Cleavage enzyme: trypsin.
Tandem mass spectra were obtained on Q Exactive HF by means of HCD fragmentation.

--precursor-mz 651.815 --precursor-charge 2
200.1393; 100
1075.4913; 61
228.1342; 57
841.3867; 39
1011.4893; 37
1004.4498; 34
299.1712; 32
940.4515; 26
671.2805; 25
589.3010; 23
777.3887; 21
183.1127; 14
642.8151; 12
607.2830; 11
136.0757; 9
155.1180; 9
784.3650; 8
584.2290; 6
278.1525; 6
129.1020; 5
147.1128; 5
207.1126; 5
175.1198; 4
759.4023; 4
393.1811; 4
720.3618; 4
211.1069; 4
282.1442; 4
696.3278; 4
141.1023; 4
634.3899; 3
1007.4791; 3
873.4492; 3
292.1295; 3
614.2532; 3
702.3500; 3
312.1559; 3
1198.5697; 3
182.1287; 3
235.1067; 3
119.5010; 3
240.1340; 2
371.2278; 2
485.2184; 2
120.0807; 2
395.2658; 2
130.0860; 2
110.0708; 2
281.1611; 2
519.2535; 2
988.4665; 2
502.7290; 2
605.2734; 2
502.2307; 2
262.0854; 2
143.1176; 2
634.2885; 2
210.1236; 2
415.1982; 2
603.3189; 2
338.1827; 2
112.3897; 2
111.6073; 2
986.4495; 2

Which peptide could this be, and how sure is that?
NIAYGIGEM[+15.9949]YR
Est. probability: 99%

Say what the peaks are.
175.1198  y1
338.1827  y2
485.2184  y3
671.2805  y5
784.3650  y6
841.3867  y7
1004.4498  y8
502.7290  y8^2
1075.4913  y9
228.1342  b2
299.1712  b3
519.2535  b5
607.2830  y5-CH4SO
720.3618  y6-CH4SO
777.3887  y7-CH4SO
940.4515  y8-CH4SO
1011.4893  y9-CH4SO
210.1236  b2-H2O
211.1069  b2-NH3
281.1611  b3-H2O
282.1442  b3-NH3
502.2307  b5-NH3
200.1393  a2
207.1126  internal AY-CO
235.1067  internal AY
292.1295  internal AYG
136.0757  immonium Y
Probable co-eluting peptide: QVSDNGLPVDMK [z=2] - y1 147.1128, y2 278.1525, y3 393.1811, y5 589.3010, y7 759.4023, y8 873.4492